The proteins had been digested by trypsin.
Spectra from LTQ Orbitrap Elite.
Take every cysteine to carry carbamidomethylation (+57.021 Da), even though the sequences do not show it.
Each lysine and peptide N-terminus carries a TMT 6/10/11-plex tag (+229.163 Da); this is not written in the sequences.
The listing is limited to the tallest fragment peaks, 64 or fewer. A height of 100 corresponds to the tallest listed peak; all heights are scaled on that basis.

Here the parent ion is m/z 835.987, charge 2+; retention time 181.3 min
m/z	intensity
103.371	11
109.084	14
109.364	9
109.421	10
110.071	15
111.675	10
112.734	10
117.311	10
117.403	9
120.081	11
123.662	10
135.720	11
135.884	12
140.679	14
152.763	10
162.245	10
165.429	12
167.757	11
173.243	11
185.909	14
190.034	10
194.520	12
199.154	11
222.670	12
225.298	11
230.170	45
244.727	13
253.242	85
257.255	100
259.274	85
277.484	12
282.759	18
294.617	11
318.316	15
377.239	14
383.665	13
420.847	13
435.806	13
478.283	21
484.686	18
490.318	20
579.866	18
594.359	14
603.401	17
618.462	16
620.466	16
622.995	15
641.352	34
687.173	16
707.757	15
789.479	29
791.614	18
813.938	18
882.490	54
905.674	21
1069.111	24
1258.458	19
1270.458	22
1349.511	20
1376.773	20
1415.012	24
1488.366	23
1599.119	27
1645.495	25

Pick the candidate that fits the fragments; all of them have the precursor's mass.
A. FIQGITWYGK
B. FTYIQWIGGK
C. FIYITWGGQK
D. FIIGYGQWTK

Answer: B, FTYIQWIGGK. Matched fragment ions of the b and y series: 2 for A, 7 for B, 2 for C and 3 for D.

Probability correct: 99%
Interpreted peaks:
imm F: 120.081
tag ion: 230.170
b1: 377.239
b2: 478.283
y3: 490.318
y4: 603.401
b3: 641.352
y5: 789.479
b5: 882.490